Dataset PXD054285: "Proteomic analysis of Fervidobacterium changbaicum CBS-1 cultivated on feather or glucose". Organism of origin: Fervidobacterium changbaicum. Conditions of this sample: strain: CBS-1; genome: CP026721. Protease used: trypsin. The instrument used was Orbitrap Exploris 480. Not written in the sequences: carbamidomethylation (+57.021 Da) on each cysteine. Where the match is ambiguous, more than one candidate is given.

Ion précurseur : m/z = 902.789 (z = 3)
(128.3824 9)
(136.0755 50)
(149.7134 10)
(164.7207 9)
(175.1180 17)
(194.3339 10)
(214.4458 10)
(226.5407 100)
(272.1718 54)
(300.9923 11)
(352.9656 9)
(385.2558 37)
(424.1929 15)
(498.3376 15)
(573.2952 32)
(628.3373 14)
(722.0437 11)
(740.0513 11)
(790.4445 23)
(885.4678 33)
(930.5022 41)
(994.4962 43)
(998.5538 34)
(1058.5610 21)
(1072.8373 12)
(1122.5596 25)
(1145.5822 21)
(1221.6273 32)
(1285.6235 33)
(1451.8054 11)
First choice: VGDKVEVTGIM[+15.9949]YLYQGM[+15.9949]YEILPR
Reliability: 99%
Elemental formula: C122H192N28O37S2
Monoisotopic mass: 2705.3445 Da
Matched intensity: 72%
Bonds covered: 12 of 22
From protein: Nucleotide-binding protein (CBS1_07560, A0ABX5QSW8)
Precursor neutral mass: 2705.345 Da
Fragment matches:
| m/z | ion |
|---|---|
| 136.0755 | immonium Y |
| 175.1180 | y1 |
| 272.1718 | y2 |
| 385.2558 | y3 |
| 424.1929 | int. IM[+15.9949]Y |
| 498.3376 | y4 |
| 573.2952 | b11 2+ |
| 628.3373 | b6 |
| 790.4445 | y6 |
| 885.4678 | b9 |
| 930.5022 | y8-CH4SO |
| 994.4962 | y8 |
| 998.5538 | b10 |
| 1058.5610 | y9-CH4SO |
| 1122.5596 | y9 |
| 1145.5822 | b11 |
| 1221.6273 | y10-CH4SO |
| 1285.6235 | y10 |